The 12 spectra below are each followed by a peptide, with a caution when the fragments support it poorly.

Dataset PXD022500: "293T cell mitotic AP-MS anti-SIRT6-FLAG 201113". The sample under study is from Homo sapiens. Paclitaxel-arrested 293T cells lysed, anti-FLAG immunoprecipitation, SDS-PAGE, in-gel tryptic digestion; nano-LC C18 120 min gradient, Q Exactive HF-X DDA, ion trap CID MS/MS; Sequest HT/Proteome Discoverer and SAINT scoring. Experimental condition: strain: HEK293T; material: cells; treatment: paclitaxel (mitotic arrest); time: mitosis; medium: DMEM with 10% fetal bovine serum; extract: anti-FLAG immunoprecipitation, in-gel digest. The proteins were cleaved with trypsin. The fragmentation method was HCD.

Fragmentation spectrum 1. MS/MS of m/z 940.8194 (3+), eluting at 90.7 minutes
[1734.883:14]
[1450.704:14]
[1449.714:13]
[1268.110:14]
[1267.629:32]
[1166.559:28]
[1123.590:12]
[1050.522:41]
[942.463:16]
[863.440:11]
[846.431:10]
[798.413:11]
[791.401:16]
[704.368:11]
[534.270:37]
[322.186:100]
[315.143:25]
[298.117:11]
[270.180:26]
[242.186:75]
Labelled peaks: no assignments
Candidates, best first: none found

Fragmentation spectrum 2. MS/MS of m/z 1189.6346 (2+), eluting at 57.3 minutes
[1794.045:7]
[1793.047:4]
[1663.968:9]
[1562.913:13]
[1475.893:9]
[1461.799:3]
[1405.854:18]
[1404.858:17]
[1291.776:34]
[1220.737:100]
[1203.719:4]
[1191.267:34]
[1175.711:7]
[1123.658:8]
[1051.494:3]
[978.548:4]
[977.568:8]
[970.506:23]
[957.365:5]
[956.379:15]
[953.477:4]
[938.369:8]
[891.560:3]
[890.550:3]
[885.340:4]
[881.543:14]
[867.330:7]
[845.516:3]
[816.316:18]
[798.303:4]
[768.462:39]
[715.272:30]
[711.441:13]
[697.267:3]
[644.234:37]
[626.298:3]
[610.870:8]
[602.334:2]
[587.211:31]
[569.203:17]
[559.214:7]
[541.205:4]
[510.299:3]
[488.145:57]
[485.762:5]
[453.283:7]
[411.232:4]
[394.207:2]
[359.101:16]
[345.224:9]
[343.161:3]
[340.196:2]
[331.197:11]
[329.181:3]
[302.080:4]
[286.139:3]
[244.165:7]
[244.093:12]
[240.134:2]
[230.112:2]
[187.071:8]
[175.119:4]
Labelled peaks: no assignments
Candidates, best first: none found

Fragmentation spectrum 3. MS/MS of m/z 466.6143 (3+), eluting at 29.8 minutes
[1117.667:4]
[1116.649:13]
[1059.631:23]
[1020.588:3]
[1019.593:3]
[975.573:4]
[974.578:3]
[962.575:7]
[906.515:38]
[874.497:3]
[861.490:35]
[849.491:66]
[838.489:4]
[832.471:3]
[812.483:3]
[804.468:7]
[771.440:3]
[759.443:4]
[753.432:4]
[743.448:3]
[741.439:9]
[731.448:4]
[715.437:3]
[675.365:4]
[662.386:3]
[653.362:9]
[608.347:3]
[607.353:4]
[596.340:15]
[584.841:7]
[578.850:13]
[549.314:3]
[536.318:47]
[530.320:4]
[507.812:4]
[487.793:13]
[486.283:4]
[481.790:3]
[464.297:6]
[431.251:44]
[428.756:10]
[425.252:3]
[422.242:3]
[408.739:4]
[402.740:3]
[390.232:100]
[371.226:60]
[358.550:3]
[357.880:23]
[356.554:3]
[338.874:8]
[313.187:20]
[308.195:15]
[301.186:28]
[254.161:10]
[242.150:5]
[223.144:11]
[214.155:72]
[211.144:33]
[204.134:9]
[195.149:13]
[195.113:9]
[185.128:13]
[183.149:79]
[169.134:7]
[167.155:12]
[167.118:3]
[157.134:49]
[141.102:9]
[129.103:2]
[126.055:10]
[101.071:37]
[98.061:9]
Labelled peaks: no assignments
Candidates, best first: unassigned

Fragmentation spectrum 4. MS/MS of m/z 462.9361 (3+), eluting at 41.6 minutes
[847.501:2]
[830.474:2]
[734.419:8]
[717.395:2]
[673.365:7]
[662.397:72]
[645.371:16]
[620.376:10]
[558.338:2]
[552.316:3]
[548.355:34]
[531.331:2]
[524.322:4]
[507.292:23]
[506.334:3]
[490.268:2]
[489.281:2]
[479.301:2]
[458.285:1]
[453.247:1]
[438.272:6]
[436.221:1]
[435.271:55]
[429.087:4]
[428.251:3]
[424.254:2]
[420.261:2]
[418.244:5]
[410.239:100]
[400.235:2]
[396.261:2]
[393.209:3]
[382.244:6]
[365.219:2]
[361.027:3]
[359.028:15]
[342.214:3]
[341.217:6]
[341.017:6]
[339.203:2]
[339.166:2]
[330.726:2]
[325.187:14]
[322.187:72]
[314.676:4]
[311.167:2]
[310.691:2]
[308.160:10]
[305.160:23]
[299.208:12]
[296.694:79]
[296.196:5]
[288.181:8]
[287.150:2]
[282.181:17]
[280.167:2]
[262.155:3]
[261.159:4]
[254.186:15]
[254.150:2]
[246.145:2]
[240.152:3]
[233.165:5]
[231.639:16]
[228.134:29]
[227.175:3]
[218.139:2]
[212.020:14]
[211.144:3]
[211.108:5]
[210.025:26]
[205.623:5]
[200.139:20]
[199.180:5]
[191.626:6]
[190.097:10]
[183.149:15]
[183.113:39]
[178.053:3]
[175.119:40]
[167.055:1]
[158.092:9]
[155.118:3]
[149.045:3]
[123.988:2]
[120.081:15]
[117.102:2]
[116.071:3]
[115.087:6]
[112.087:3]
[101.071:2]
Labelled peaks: no assignments
Candidates, best first: not identified

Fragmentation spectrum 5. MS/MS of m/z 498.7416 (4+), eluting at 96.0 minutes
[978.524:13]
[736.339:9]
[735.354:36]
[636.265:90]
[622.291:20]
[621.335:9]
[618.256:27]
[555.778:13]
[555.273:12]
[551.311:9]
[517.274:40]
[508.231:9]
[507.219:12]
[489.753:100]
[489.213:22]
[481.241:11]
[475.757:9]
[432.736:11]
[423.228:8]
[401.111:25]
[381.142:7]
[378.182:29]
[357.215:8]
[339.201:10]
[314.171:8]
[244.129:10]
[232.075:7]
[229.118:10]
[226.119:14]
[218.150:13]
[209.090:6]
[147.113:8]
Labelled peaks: 147.113 (y1 +K) | 218.150 (y2 +A) | 378.182 (y3 +C(+57.02)) | 507.219 (y4 +E) | 636.265 (y5 +E) | 244.129 (b2 +DK) | 357.215 (b3 +L) | 432.736 (b8 2+) | 489.753 (b9 2+ +N) | 555.273 (b10 2+ +M) | 489.213 (y4-H2O) | 618.256 (y5-H2O) | 226.119 (b2-H2O) | 339.201 (b3-H2O) | 481.241 (b9-NH3 2+) | 229.118 (internal-VE) | 232.075 (internal-C(+57.02)A) | 314.171 (internal-LAE) | 555.778 (b10 2+ M+1)
Candidates, best first:
1. DKLAELHGNMFVEEC(+57.02)AK with an M+1 precursor, 0.90
Residues whose order the peaks leave open: D1-K2, A4-G8, F11-V12

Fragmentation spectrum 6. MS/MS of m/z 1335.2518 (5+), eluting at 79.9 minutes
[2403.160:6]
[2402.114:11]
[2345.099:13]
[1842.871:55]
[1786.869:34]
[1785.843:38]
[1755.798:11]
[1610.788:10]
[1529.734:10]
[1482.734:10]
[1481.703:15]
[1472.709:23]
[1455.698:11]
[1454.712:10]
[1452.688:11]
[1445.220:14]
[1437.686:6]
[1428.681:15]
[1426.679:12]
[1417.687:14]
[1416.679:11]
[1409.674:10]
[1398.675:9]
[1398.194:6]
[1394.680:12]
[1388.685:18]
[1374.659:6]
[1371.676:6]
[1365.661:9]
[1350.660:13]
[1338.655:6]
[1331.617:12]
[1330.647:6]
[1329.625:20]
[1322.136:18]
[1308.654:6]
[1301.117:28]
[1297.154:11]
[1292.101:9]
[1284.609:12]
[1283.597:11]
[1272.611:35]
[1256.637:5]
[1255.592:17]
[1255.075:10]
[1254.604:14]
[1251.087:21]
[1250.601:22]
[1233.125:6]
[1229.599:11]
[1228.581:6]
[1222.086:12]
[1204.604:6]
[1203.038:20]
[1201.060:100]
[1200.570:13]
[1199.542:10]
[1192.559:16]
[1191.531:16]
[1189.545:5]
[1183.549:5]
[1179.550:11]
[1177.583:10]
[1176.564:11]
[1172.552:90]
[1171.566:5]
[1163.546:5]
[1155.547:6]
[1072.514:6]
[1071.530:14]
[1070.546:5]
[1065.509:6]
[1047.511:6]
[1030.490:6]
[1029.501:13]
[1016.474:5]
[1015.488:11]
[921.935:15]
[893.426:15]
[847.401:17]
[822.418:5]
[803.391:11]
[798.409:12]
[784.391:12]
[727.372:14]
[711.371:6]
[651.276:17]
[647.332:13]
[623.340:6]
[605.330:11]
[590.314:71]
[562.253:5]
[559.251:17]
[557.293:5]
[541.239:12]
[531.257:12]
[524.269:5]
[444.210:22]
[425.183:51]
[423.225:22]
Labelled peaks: no assignments
Candidates, best first: unassigned

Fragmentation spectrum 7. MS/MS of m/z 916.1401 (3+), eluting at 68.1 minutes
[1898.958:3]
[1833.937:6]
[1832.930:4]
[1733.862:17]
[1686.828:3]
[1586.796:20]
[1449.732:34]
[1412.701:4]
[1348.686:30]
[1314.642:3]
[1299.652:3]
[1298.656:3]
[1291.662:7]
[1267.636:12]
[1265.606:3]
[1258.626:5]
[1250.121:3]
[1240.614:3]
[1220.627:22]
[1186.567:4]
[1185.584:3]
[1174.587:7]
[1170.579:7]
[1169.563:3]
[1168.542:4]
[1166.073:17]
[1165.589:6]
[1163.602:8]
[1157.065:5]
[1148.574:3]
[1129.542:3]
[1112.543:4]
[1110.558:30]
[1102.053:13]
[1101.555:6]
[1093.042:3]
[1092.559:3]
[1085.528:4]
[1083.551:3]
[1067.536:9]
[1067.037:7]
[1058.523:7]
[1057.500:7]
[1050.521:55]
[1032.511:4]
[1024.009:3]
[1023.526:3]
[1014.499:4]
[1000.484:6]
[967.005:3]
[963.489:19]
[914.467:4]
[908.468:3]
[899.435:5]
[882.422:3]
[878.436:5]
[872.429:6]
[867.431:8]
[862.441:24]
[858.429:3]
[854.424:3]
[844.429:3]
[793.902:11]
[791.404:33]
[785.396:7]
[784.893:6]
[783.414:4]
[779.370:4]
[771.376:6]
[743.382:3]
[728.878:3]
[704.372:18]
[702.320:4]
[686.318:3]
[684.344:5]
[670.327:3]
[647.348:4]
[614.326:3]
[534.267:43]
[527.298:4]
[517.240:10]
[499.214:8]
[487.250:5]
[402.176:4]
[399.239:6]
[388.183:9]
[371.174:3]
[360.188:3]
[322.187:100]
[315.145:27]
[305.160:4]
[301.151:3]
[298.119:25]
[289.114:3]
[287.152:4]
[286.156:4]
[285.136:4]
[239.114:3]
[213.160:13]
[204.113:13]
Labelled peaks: no assignments
Candidates, best first: no confident match

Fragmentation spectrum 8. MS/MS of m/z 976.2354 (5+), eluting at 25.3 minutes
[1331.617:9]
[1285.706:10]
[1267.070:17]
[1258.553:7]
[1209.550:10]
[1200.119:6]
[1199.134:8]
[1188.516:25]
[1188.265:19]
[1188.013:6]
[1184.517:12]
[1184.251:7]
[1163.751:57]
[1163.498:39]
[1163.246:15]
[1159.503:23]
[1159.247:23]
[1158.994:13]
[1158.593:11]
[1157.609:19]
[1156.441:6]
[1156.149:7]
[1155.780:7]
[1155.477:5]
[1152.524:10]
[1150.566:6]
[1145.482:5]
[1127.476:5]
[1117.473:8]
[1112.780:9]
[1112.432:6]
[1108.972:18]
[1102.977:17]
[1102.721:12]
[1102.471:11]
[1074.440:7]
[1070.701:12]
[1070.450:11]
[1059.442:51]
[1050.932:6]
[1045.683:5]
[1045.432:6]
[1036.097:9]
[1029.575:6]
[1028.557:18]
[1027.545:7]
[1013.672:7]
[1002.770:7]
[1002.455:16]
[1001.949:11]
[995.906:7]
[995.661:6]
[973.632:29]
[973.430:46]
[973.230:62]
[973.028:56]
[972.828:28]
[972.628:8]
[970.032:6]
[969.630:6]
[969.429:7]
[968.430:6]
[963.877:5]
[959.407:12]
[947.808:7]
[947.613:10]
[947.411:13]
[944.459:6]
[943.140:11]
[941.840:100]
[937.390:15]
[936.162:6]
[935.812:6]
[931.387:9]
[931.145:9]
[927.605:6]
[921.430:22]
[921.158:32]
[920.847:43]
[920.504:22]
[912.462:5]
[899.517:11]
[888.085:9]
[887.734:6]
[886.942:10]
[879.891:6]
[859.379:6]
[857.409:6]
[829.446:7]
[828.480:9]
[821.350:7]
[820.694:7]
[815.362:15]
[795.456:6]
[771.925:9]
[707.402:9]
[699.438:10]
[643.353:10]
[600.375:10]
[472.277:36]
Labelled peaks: no assignments
Candidates, best first: not identified

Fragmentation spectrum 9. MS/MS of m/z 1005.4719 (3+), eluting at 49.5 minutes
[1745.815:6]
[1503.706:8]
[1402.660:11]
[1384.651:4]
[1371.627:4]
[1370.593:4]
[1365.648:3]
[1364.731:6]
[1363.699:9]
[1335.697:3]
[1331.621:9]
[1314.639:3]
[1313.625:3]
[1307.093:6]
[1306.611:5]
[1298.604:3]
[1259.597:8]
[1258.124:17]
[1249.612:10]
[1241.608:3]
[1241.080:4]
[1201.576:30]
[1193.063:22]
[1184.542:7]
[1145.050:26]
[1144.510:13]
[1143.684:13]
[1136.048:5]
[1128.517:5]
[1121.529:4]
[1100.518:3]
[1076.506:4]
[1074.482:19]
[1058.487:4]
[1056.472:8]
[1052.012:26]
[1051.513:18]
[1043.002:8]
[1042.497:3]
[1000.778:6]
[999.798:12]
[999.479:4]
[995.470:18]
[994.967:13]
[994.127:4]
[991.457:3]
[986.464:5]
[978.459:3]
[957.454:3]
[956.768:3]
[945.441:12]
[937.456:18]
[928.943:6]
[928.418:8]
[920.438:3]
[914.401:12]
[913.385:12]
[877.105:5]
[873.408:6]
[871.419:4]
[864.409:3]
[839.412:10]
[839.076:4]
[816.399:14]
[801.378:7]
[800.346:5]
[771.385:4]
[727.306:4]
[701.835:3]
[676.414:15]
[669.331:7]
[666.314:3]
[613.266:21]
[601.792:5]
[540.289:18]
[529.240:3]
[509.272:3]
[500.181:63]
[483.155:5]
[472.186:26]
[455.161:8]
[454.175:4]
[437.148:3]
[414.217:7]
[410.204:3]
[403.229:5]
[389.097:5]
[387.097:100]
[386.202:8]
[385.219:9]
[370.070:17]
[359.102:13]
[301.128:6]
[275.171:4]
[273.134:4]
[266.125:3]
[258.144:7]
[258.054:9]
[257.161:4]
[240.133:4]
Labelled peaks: no assignments
Candidates, best first: unknown

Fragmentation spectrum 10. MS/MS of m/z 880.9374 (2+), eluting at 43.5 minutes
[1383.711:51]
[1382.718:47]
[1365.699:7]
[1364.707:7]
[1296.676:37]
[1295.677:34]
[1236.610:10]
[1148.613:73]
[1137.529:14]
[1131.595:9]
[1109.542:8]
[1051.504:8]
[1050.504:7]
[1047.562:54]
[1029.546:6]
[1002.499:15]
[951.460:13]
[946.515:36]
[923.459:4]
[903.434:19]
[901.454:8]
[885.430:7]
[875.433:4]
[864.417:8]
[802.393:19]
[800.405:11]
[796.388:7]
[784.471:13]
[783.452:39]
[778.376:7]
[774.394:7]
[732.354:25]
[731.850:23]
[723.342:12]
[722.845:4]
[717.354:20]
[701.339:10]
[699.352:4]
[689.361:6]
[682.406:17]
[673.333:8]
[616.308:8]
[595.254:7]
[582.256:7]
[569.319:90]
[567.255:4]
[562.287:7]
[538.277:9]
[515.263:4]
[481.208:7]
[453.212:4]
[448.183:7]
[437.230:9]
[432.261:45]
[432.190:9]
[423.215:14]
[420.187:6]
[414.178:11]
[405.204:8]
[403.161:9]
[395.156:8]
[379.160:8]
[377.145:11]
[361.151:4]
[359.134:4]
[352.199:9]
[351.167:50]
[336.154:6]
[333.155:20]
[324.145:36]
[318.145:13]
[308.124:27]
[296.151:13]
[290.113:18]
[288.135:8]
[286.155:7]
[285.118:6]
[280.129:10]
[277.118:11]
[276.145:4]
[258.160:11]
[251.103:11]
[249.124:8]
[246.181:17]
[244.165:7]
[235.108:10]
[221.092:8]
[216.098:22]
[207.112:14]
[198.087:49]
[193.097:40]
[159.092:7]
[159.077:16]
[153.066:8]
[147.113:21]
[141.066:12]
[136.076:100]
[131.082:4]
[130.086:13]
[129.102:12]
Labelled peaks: no assignments
Candidates, best first: unidentified

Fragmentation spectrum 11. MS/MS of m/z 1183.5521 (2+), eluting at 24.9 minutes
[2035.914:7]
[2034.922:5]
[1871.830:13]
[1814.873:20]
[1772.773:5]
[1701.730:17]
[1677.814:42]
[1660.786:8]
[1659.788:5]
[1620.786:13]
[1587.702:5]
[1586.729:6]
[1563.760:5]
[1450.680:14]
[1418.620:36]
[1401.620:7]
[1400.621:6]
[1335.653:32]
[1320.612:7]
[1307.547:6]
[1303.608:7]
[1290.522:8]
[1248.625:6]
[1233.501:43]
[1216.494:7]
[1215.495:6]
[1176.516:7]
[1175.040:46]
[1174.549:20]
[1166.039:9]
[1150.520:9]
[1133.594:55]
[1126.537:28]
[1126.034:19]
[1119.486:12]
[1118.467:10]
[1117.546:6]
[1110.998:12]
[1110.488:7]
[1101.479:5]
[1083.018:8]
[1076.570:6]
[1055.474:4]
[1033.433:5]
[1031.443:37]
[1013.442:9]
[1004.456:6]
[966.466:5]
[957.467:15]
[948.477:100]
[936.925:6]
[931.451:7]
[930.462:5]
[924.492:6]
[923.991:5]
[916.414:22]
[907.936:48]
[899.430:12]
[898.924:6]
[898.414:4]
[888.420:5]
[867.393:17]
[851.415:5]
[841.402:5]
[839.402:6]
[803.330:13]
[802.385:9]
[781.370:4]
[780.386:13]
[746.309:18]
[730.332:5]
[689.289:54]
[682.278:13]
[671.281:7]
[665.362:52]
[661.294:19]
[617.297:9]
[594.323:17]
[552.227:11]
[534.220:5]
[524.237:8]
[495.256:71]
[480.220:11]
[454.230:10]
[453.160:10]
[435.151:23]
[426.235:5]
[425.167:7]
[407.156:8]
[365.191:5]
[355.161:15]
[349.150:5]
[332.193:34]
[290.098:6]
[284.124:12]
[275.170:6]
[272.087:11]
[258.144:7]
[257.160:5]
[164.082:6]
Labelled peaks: no assignments
Candidates, best first: no reliable match

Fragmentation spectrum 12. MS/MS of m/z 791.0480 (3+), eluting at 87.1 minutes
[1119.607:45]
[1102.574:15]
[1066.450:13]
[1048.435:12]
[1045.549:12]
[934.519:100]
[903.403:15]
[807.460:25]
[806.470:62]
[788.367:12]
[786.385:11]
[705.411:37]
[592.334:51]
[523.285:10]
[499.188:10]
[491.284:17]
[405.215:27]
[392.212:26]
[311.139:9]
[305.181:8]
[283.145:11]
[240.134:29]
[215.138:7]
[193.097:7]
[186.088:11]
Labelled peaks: no assignments
Candidates, best first: unassigned